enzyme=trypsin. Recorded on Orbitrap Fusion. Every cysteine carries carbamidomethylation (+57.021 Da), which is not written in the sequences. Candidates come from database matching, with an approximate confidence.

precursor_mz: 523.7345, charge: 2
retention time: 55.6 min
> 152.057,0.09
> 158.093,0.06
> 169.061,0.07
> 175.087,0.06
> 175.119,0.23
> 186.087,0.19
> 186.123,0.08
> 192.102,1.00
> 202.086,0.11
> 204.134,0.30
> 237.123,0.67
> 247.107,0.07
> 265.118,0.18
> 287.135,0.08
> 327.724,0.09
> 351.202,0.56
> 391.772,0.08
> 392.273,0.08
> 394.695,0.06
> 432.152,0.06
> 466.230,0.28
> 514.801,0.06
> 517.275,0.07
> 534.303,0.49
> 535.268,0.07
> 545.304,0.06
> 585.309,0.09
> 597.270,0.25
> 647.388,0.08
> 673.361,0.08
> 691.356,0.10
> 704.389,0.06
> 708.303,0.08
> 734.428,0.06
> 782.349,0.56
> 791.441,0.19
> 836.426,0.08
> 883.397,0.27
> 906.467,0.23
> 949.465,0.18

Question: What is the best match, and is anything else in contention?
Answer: YTGQMDFGK (99%)

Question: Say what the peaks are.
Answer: 158.093 = internal GQ-CO; 186.087 = internal GQ; 186.123 = y2-H2O; 204.134 = y2; 237.123 = a2; 247.107 = b2-H2O; 265.118 = b2; 287.135 = internal TGQ; 351.202 = y3; 432.152 = internal GQMD; 466.230 = y4; 597.270 = y5; 708.303 = y6-NH3; 782.349 = y7; 883.397 = y8

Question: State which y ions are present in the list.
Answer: y2, y3, y4, y5, y7 and y8.

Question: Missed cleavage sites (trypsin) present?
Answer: It has none.